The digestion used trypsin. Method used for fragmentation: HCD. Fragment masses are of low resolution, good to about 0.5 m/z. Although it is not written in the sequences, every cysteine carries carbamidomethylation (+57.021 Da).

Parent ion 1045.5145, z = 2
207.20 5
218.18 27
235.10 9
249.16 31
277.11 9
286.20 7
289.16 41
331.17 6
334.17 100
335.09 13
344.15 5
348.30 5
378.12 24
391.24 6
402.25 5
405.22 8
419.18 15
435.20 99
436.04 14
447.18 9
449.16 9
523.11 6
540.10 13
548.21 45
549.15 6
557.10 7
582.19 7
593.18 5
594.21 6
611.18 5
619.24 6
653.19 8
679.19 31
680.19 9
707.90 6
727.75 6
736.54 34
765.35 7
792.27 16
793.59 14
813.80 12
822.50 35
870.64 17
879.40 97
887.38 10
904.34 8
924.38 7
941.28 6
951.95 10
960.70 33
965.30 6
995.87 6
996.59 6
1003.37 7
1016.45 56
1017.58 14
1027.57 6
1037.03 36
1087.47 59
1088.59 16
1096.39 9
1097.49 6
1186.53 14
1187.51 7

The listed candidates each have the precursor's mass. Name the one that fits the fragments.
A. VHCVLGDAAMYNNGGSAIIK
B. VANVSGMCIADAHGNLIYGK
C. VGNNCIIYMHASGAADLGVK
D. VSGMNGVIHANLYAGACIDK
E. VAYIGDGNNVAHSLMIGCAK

Answer E: VAYIGDGNNVAHSLMIGCAK. Compare the matched b and y ions: 2 for A, 6 for B, 1 for C, 3 for D and 22 for E.

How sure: near certain
Interpreted peaks:
mz,ion
334.17,b3
435.20,y4
879.40,y8
1087.47,y10
1016.45,y9
548.21,y5
822.50,y16^2+
736.54,y14^2+
960.70,y18^2+
679.19,y6
218.18,y2
378.12,y3
792.27,y7
1088.59,y10 13C
419.18,a4
1017.58,y9 13C
436.04,y4 13C
1186.53,y11
887.38,b9-NH3
447.18,b4
680.19,y6 13C
904.34,b9
1003.37,b10
1187.51,y11 13C
619.24,b6
707.90,y13^2+
549.15,y5 13C
995.87,y19^2+